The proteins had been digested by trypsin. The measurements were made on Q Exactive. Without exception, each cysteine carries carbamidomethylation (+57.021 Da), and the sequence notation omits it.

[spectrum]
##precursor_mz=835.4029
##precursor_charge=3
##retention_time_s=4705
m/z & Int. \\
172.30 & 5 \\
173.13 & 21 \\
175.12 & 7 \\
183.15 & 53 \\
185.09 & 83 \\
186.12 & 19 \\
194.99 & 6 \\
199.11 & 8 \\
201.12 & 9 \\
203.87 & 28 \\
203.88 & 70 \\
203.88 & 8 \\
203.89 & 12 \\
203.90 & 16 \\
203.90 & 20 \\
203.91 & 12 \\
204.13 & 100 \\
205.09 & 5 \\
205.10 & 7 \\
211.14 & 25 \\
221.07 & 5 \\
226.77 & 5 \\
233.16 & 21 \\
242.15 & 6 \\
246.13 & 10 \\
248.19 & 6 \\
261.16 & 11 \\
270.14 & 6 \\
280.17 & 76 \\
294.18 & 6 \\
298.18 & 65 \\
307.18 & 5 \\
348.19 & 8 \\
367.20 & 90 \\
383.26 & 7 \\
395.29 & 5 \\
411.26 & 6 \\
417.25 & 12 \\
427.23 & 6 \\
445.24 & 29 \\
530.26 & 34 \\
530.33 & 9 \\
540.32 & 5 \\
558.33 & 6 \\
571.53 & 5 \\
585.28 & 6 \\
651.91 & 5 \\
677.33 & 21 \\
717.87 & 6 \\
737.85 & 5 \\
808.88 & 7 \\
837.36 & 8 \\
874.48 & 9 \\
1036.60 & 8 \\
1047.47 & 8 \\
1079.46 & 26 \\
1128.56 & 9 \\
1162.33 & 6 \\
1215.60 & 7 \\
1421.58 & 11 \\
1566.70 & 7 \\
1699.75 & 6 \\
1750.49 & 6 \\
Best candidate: IPSLFLQERPEDNQCFYYGK (confidence 99%)
Mods: only the fixed ones; Molecular formula: C114H166N28O34S; Matched intensity: 67%; Bonds covered: 10 of 19; Measured neutral mass: 2503.187 Da; Order not fixed by the main ion series: I1-P2, L6-D12, N13-Q14, G19-K20
Fragment annotation: internal SL-CO (173.13); a2 (183.15); internal PS (185.09); y2-H2O (186.12); internal SL (201.12); y2 (204.13); b2 (211.14); internal LF-CO (233.16); internal LQ (242.15); internal LF (261.16); b3-H2O (280.17); b3 (298.18); internal SLF (348.19); y3 (367.20); a4 (383.26); b4 (411.26); internal PSLF (445.24); y4 (530.26); a5 (530.33); b5-H2O (540.32); b5 (558.33); y5 (677.33); y6 (837.36); y16++ (1047.47); y8 (1079.46)